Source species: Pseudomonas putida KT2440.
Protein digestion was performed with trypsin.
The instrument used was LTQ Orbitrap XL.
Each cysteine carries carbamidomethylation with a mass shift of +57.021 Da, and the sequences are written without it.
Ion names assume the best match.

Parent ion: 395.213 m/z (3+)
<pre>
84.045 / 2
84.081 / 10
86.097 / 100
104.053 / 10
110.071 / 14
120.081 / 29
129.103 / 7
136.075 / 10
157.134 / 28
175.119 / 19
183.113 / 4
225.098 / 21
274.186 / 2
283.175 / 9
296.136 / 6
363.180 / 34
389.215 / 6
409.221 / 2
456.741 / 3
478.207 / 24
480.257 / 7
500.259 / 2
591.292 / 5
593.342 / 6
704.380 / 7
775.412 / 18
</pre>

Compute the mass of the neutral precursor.
1182.617 Da, which is the difference m/z − 1.00728 multiplied by 3.

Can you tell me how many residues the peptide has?
11 residues.

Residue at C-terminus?
Arginine [R].

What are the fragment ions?
175.12: y1, 363.18: y3, 478.21: y4, 591.29: y5, 704.38: y6, 775.41: y7, 456.74: y8++, 500.26: y9++, 409.22: b4, 480.26: b5, 593.34: b6, 157.13: a2, 389.22: p-H2O+++, 225.10: internal-SH, 296.14: internal-SHA, 86.10: L/I immonium, 104.05: M immonium, 110.07: H immonium

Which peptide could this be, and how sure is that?
ALSHALLDGMR (good); alternatively ALSHALIDGMR (speculative)

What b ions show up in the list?
b4, b5 and b6.

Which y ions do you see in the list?
y1, y3, y4, y5, y6, y7, y8 and y9.

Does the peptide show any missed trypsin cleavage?
It has none.